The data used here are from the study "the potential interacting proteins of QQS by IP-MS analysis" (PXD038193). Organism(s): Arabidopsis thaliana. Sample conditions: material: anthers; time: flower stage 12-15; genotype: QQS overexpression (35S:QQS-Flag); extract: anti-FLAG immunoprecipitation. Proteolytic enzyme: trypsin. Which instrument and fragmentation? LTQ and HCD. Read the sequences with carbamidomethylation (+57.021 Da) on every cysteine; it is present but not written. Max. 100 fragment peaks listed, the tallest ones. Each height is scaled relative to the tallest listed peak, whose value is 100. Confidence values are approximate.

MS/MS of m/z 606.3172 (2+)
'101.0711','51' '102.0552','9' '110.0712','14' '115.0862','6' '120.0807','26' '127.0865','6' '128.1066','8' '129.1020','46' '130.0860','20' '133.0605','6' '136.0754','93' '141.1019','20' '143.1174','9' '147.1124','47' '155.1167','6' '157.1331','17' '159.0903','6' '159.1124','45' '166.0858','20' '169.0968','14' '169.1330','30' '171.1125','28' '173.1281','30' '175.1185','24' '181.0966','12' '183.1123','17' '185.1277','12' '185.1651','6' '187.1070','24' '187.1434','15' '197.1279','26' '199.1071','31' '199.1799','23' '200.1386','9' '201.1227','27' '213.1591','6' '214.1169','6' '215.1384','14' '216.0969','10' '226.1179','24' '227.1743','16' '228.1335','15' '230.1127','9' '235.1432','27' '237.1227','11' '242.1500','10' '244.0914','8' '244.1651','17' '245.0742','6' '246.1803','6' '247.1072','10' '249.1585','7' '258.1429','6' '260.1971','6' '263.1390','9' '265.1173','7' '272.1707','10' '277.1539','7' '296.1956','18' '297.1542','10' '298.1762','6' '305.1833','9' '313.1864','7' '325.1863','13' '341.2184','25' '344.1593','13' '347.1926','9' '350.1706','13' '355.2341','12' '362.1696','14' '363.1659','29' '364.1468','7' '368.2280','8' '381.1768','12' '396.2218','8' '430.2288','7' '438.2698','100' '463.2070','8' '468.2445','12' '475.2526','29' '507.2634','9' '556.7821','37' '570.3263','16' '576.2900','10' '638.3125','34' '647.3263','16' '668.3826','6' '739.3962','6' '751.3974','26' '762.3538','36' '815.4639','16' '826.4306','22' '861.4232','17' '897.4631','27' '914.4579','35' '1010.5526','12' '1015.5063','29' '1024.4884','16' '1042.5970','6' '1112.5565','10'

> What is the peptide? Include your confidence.
1. VPTYLYGAAEK 99%

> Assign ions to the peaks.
{"136.0754": "immonium Y", "147.1124": "y1", "129.1020": "y1-H2O", "556.7821": "y10^2", "914.4579": "y8", "638.3125": "y6", "169.1330": "a2", "363.1659": "YGAA internal", "1015.5063": "y9", "475.2526": "y5", "197.1279": "b2", "751.3974": "y7", "130.0860": "y1-NH3", "362.1696": "PTY internal", "344.1593": "PTY-H2O internal", "1112.5565": "y10", "102.0552": "immonium E", "347.1926": "y3", "298.1762": "b3", "258.1429": "y2-H2O"}
Probable co-eluting peptide: SVYVDALQCR, 2+, precursor 605.80. Ions: y1 175.1185, b2 187.1070, b3 350.1706, y3 463.2070, y4 576.2900, y5 647.3263, y6 762.3538, y7 861.4232, y8 1024.4884